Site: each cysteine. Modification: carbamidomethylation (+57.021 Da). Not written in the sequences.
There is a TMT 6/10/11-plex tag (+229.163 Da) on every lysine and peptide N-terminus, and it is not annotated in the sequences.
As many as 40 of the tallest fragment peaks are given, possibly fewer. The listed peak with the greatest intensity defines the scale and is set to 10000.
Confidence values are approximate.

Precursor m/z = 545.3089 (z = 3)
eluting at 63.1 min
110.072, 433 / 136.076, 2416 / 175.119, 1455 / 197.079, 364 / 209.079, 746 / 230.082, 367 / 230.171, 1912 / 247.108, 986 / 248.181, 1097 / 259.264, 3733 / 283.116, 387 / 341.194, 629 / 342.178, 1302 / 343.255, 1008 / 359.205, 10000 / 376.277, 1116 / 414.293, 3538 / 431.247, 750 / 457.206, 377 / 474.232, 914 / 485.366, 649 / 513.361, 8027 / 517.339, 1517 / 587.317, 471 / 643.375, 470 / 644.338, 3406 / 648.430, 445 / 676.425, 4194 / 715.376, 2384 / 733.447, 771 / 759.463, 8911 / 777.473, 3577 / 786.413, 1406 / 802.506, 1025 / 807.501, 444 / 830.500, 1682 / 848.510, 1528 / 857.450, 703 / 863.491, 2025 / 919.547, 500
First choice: LAVYTAAAGIDPSR
Confidence in the match: almost certain, 99%
Elemental formula: C70[13C]4H121N18[15N]O22
Theoretical neutral mass: 1632.9038 Da
Error: +0.6 ppm
Explained intensity: 79%
What each peak is: 136.076 = imm Y, 175.119 = y1, 230.171 = cleaved tag, 341.194 = y3-H2O, 342.178 = y3-NH3, 343.255 = b1, 359.205 = y3, 414.293 = b2, 457.206 = y4-NH3, 474.232 = y4, 485.366 = a3, 513.361 = b3, 587.317 = y5, 644.338 = y6, 648.430 = a4, 676.425 = b4, 715.376 = y7, 759.463 = b5-H2O, 777.473 = b5, 786.413 = y8, 830.500 = b6-H2O, 848.510 = b6, 857.450 = y9, 919.547 = b7

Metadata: Sample: Bacillus subtilis PY79. Experimental condition: strain: PY79; material: mature spores; extract: high pH reversed-phase peptide fraction; fraction: 5. Digest: trypsin. The measurements were made on Orbitrap Fusion.